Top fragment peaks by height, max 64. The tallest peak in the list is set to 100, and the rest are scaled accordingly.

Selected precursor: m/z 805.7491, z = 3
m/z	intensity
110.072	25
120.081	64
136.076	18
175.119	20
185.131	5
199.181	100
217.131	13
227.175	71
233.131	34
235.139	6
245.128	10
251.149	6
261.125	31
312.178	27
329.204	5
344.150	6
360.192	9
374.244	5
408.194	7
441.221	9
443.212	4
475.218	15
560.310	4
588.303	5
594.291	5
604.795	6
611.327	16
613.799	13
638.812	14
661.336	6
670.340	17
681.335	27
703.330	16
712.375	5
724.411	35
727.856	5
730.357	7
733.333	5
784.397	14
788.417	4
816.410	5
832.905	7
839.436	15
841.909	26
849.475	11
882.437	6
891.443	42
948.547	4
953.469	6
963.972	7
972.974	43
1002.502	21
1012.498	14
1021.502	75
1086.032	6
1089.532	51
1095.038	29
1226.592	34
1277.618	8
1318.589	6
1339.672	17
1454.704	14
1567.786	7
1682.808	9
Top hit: LIFPYVDLDLHSYDLGIEHR - 99%
Elemental formula: C113H167N27O32
Theoretical neutral mass: 2414.2270 Da
Mass error: -0.7 ppm
Intensity explained: 87%
Bonds covered: 17 of 19
Source protein: Isocitrate dehydrogenase [NADP] (IDH1, A0A8V0ZPK4)
Organism: Gallus gallus
Precursor neutral mass: 2414.225 Da
Labelled peaks: 199.18 (a2); 1021.50 (y17 2+); 227.18 (b2); 120.08 (Imm-F); 1089.53 (y9); 972.97 (y16 2+); 891.44 (y15 2+); 724.41 (y6); 1226.59 (y10); 261.13 (int PY); 1095.04 (y18 2+); 681.34 (y17 3+); 312.18 (y2); 841.91 (y14 2+); 110.07 (Imm-H); 1002.50 (y8); 175.12 (y1); 136.08 (Imm-Y); 670.34 (y11 2+); 1339.67 (y11); 611.33 (y5); 703.33 (int PYVDLD); 475.22 (int PYVD); 839.44 (y7); 784.40 (y13 2+); 1454.70 (y12); 1012.50 (y17-H2O 2+); 613.80 (y10 2+); 245.13 (int FP); 441.22 (y3); 360.19 (int PYV); 1682.81 (y14); 963.97 (y16-H2O 2+); 832.91 (y14-H2O 2+); 730.36 (y18 3+); 408.19 (int FPY); 1567.79 (y13); 1086.03 (y18-H2O 2+); 604.80 (y10-H2O 2+); 882.44 (y15-H2O 2+); 661.34 (y11-H2O 2+); 251.15 (int LH); 374.24 (b3); 588.30 (int PYVDL); 727.86 (y12 2+); 443.21 (int VDLD)

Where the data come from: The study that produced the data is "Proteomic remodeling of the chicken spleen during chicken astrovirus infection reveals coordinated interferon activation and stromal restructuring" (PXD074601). The sample under study is from Gallus gallus. Spleen homogenized in SDS buffer, FASP digestion with trypsin/LysC after TCEP reduction and MMTS alkylation; nanoAcquity UPLC RP-18 160 min gradient, Q Exactive, data-dependent top-12 MS/MS, label-free quantification. Sample details: strain: specific-pathogen-free White Leghorn; material: spleen; time: 4 days post-infection. Protein digestion was performed with trypsin. Instrument: Q Exactive.